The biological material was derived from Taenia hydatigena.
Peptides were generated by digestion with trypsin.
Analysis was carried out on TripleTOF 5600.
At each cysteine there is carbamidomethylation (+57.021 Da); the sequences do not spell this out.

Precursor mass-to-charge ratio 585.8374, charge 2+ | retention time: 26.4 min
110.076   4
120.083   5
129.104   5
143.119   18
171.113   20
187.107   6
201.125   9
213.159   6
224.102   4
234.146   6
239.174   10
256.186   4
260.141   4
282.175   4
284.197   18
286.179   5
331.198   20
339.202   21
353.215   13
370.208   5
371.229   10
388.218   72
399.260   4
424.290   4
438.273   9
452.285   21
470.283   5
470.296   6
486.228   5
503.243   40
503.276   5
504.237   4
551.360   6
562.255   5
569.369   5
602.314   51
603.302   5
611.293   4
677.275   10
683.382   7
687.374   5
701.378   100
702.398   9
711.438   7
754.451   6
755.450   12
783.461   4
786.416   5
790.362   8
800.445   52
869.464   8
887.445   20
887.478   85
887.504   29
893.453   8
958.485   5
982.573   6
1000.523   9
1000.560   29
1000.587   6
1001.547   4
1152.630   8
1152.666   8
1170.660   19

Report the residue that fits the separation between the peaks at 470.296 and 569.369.
The gap equals 99.073 and corresponds to valine (V), which has a residue mass of 99.068.

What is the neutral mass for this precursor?
From (m/z − 1.00728) × 2 we get 1169.660 Da.

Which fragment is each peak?
129.10 y1-H2O; 143.12 a2; 171.11 b2; 187.11 SV internal; 201.13 LS internal; 234.15 y2; 284.20 b3; 331.20 y3; 353.22 b4-H2O; 370.21 y4-H2O; 371.23 b4; 388.22 y4; 399.26 LSVV internal; 452.29 b5-H2O; 470.30 b5; 486.23 y5-NH3; 503.24 y5; 551.36 b6-H2O; 569.37 b6; 602.31 y6; 683.38 y7-H2O; 701.38 y7; 783.46 b8; 800.45 y8; 869.46 y9-H2O; 887.48 y9; 982.57 y10-H2O; 1000.56 y10

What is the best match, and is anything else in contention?
GLLSVVVDGPSK
Estimated confidence: 99%

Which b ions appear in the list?
b2, b3, b4, b5, b6 and b8.

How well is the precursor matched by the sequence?
The error is -4.6 ppm relative to the theoretical m/z of 585.8401.